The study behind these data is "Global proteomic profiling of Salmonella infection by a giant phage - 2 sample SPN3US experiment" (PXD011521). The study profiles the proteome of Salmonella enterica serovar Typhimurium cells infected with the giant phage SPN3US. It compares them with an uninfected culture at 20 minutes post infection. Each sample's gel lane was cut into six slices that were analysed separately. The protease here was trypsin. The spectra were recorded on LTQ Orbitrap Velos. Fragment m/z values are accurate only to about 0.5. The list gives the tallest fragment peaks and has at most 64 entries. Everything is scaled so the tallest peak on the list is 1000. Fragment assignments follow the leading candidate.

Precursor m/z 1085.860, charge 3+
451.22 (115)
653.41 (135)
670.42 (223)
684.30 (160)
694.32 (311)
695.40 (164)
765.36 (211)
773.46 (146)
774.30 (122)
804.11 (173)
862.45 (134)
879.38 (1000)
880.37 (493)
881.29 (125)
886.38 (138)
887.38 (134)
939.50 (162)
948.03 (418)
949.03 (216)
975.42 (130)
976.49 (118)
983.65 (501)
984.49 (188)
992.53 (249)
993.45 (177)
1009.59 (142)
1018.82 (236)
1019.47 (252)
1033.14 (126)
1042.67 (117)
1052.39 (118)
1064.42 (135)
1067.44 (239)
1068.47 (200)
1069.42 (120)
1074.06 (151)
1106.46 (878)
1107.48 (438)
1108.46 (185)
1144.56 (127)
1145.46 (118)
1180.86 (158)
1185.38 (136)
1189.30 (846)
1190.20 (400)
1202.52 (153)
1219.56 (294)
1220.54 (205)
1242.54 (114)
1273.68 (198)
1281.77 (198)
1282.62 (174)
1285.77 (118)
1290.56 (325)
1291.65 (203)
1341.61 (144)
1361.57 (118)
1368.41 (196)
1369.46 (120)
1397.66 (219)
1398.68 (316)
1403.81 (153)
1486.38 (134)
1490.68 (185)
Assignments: 451.22 is y3 +YLR | 694.32 is y5 +NE | 765.36 is y6 +A | 879.38 is y7 +N | 992.53 is y8 +I | 1106.46 is y9 +N | 1219.56 is y10 +L | 1361.57 is y12 +AA | 1185.38 is y20^2+ | 670.42 is b6 | 886.38 is b8 +SE | 1490.68 is b13 | 948.03 is b16^2+ +EQF | 1019.47 is b18^2+ +AA | 1189.30 is b21^2+ +LNI | 1281.77 is b23^2+ +NA | 975.42 is y8-NH3 | 1144.56 is b10-H2O | 983.65 is y17^2+ or b17^2+ | 1290.56 is b11 or y11 | 695.40 is y5 isotope | 880.37 is y7 isotope | 993.45 is y8 isotope | 1107.48 is y9 isotope | 1220.54 is y10 isotope
Best candidate: QLTDVLSEFEQEAEQFAALNINANEYLR
ID confidence: 90%
Molecular formula: C143H219N37O50 | Explained intensity: 56% | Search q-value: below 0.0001